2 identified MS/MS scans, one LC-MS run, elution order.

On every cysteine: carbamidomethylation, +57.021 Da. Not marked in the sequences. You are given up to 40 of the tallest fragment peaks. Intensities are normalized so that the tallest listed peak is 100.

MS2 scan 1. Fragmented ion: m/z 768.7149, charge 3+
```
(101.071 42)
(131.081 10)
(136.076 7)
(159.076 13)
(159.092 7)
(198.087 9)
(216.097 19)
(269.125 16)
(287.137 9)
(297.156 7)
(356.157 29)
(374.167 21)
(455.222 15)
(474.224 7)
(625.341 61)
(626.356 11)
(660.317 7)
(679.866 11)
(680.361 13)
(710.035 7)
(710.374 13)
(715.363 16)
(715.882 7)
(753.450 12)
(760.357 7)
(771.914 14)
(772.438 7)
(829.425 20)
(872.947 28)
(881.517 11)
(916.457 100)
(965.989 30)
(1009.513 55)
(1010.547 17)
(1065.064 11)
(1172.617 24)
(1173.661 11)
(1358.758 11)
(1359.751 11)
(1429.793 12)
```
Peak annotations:
| m/z | ion |
|---|---|
| 625.341 | y6 |
| 1172.617 | y10 |
| 715.363 | y12++ |
| 771.914 | y13++ |
| 829.425 | y14++ |
| 872.947 | y15++ |
| 916.457 | y16++ |
| 965.989 | y17++ |
| 1009.513 | y18++ |
| 159.076 | b2 |
| 287.137 | b3 |
| 374.167 | b4 |
| 269.125 | b3-H2O |
| 356.157 | b4-H2O |
| 455.222 | b5-H2O |
| 131.081 | a2 |
| 198.087 | SQ-H2O internal |
| 216.097 | SQ internal |
| 297.156 | QAP internal |
| 101.071 | imm(Q) |
| 136.076 | imm(Y) |
| 159.092 | imm(W) |
First choice: ASQSVSSN[+0.9840]LAWYQQKPGQAPR
Estimated probability: 99%
Bonds covered: 10 of 20

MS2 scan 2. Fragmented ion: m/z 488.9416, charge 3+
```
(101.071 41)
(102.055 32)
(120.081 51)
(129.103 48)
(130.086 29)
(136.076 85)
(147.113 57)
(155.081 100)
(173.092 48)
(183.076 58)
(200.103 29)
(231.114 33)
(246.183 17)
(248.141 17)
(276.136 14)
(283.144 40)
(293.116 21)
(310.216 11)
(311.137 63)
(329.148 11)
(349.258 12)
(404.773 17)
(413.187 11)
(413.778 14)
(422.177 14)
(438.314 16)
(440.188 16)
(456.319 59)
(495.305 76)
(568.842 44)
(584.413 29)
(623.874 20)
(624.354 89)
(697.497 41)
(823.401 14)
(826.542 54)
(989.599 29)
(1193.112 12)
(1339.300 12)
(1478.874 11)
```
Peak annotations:
| m/z | ion |
|---|---|
| 147.113 | y1 |
| 246.183 | y2 |
| 456.319 | y4 |
| 584.413 | y5 |
| 697.497 | y6 |
| 349.258 | y6++ |
| 826.542 | y7 |
| 413.778 | y7++ |
| 989.599 | y8 |
| 495.305 | y8++ |
| 568.842 | y9++ |
| 329.148 | b3 |
| 129.103 | y1-H2O |
| 130.086 | y1-NH3 |
| 404.773 | y7-H2O++ |
| 623.874 | y10-H2O++ |
| 624.354 | y10-NH3++ |
| 183.076 | b2-H2O |
| 311.137 | b3-H2O |
| 102.055 | a1 |
| 173.092 | a2 |
| 200.103 | AQ internal |
| 248.141 | QF-CO internal |
| 276.136 | QF internal |
| 293.116 | YE internal |
| 101.071 | imm(Q) |
| 120.081 | imm(F) |
| 136.076 | imm(Y) |
First choice: EAQFYEIKPLVK
Estimated probability: 99%
Bonds covered: 8 of 11

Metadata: The sample comes from Homo sapiens. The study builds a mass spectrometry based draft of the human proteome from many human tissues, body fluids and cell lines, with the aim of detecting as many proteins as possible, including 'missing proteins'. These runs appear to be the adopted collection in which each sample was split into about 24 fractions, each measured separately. Digest: trypsin. Precursors were fragmented using HCD.